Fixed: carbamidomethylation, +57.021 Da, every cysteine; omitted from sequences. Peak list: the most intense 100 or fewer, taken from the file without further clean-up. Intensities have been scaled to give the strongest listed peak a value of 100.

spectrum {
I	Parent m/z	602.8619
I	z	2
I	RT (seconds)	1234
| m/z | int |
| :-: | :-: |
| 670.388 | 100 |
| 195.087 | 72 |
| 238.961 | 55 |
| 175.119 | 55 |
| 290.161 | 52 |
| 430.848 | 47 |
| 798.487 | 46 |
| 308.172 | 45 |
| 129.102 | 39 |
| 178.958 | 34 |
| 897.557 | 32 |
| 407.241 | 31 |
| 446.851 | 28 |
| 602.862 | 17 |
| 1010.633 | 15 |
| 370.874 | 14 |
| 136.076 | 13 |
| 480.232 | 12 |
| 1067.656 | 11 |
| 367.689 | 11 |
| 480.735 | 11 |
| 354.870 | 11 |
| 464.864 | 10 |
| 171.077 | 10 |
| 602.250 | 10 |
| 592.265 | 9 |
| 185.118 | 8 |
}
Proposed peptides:
1) HGLVKPTPTVR (prob. 0.99)
Formula: C54H93N17O14; Cleavages seen: 6 of 10; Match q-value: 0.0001
Ion assignments:
  175.119 y1
  195.087 b2
  290.161 b3-H2O
  308.172 b3
  407.241 b4
  602.862 precursor²⁺
  670.388 y6
  798.487 y7
  897.557 y8
  1010.633 y9
  1067.656 y10

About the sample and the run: The biological material was derived from Arabidopsis thaliana. Conditions of this sample: material: seedlings; time: 10 days growth; medium: liquid half-strength Murashige and Skoog with 1% sucrose; extract: microsomal fraction, anti-GFP immunoprecipitation. The digest was prepared with trypsin. Setup: Q Exactive HF, HCD.